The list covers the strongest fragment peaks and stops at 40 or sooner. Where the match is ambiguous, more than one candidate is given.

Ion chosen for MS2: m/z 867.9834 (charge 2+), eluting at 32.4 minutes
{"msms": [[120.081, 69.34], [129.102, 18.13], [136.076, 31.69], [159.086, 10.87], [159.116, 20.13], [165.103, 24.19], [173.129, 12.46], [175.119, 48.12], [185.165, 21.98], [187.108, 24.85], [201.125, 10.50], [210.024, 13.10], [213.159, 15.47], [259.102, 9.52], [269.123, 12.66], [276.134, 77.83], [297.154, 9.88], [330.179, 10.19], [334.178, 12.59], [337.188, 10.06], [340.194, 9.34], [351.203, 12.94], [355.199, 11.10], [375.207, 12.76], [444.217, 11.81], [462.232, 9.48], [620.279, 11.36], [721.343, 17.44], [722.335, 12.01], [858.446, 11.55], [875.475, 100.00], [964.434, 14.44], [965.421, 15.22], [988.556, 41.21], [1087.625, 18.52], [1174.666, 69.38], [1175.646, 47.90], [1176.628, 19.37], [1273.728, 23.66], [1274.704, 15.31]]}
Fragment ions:
175.119  y1
875.475  y8
988.556  y9
1087.625  y10
1174.666  y11
1273.728  y12
187.108  b2
334.178  b3
462.232  b4
858.446  y8-NH3
444.217  b4-H2O
185.165  internal VL-CO
213.159  internal VL
269.123  internal PGN
276.134  internal FQ
120.081  immonium F
136.076  immonium Y
Likeliest peptide: SVFQVSVLPGNVGYLR
Confidence in the match: confident
Also possible: none
Chemical formula: C80H127N21O22 | Share of listed intensity explained: 63% | Backbone bonds with an ion: 8 of 15 | Source protein: Retinol-binding protein 3 (Rbp3, P49194) | Location: 426-441 | Taxon: Mus musculus | Neutral mass: 1733.952 Da | Termini: one end was not made by the enzyme | Order not fixed by the main ion series: S1-V2, P9-L15

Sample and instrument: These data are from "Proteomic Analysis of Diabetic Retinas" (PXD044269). The analysed material came from Mus musculus. Experimental condition: strain: C57BL/6J; material: retina; extract: global proteome (no glycan enrichment). The peptides result from digestion with trypsin. Instrument used: LTQ Orbitrap Velos. Fragmentation used: HCD.